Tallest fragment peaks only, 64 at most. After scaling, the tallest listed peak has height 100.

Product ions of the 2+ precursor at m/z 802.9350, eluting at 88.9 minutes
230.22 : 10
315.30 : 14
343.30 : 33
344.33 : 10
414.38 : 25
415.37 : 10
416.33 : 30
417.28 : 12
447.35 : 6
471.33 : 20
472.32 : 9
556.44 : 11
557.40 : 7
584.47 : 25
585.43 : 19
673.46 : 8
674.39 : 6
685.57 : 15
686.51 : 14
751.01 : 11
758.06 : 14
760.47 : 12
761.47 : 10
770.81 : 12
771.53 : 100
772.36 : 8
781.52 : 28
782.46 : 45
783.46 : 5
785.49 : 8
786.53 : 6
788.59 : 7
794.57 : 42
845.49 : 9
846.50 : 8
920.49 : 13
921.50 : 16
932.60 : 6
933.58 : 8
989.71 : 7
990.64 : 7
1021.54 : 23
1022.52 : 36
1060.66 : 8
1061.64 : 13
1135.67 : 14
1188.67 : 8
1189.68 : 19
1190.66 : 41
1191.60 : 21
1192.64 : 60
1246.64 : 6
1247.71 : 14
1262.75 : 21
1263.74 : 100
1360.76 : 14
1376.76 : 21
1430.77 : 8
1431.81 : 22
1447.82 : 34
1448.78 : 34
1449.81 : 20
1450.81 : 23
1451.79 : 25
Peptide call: [TMT6plex]-LAGLTC[Carbamidomethyl]SGAEGLAR
Conf.: secure, 99%
Modified residues: a TMT 6/10/11-plex tag on the N-terminus and carbamidomethylation on C6
Molecular formula: C64[13C]4H118N19[15N]O22S
Monoisotopic mass: 1603.8555 Da
Bonds covered: 12 of 13
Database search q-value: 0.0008
Neutral mass: 1603.855 Da
Residues whose order the peaks leave open: L12-A13
Assigned peaks:
230.22 : 10 (?)
315.30 : 14 (a1)
343.30 : 33 (b1)
344.33 : 10 (?)
414.38 : 25 (b2)
415.37 : 10 (b2 13C)
416.33 : 30 (y4)
417.28 : 12 (y4 13C)
447.35 : 6 (?)
471.33 : 20 (b3)
472.32 : 9 (b3 13C)
556.44 : 11 (a4)
557.40 : 7 (?)
584.47 : 25 (b4)
585.43 : 19 (?)
673.46 : 8 (y7)
674.39 : 6 (?)
685.57 : 15 (b5)
686.51 : 14 (?)
751.01 : 11 (?)
758.06 : 14 (?)
760.47 : 12 (y8)
761.47 : 10 (?)
770.81 : 12 (?)
771.53 : 100 (?)
772.36 : 8 (?)
781.52 : 28 (?)
782.46 : 45 (?)
783.46 : 5 (?)
785.49 : 8 (?)
786.53 : 6 (?)
788.59 : 7 (?)
794.57 : 42 (?)
845.49 : 9 (b6)
846.50 : 8 (?)
920.49 : 13 (y9)
921.50 : 16 (?)
932.60 : 6 (b7)
933.58 : 8 (?)
989.71 : 7 (b8)
990.64 : 7 (?)
1021.54 : 23 (y10)
1022.52 : 36 (?)
1060.66 : 8 (b9)
1061.64 : 13 (?)
1135.67 : 14 (?)
1188.67 : 8 (?)
1189.68 : 19 (b10)
1190.66 : 41 (?)
1191.60 : 21 (y12)
1192.64 : 60 (?)
1246.64 : 6 (b11)
1247.71 : 14 (?)
1262.75 : 21 (y13)
1263.74 : 100 (?)
1360.76 : 14 (?)
1376.76 : 21 (?)
1430.77 : 8 (b13)
1431.81 : 22 (?)
1447.82 : 34 (?)
1448.78 : 34 (?)
1449.81 : 20 (?)
1450.81 : 23 (?)
1451.79 : 25 (?)

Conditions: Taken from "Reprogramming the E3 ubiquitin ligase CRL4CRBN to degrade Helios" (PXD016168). Sample from Homo sapiens. Experimental condition: run type: fraction series; strain: Jurkat; material: cells; health: T-cell acute lymphoblastic leukemia cell line; time: 4 hours; tmt channels: vehicle (DMSO) x3, ALV1 1 µM, ALV2 1 µM; fraction: 23. Proteolysis was carried out with trypsin. The mass spectrometer used was Orbitrap Fusion Lumos, with CID as the fragmentation method. Fragment tolerance: 0.5 m/z.